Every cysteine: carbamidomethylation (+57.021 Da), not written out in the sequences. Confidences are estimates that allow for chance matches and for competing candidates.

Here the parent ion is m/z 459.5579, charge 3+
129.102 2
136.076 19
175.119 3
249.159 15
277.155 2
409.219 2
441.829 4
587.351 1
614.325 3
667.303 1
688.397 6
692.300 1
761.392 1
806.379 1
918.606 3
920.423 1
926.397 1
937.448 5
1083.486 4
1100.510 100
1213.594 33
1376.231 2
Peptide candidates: {"YIYNREEYAR": "99%"}
Chemical formula: C62H89N17O19 | Calculated monoisotopic mass: 1375.6521 Da | Precursor mass error: -0.1 ppm | Explained intensity: 88% | Bonds covered: 6 of 9 | Order not fixed by the main ion series: N4-R5, Y8-A9
Peak labels: 175.12 -> y1; 409.22 -> y3; 667.30 -> y5; 937.45 -> y7; 1100.51 -> y8; 1213.59 -> y9; 277.16 -> b2; 806.38 -> y6-17; 920.42 -> y7-17; 1083.49 -> y8-17; 249.16 -> a2; 136.08 -> immonium Y

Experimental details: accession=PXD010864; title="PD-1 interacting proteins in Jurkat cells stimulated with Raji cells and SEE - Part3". The material is from Homo sapiens. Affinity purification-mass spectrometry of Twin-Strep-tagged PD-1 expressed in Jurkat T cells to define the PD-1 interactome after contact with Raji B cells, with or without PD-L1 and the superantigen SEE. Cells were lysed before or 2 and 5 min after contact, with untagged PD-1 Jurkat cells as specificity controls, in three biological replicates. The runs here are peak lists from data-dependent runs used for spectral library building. Peptides were generated by digestion with trypsin. The data come from Orbitrap Fusion Lumos. The software merged each recognised isotope cluster into one peak at charge 1.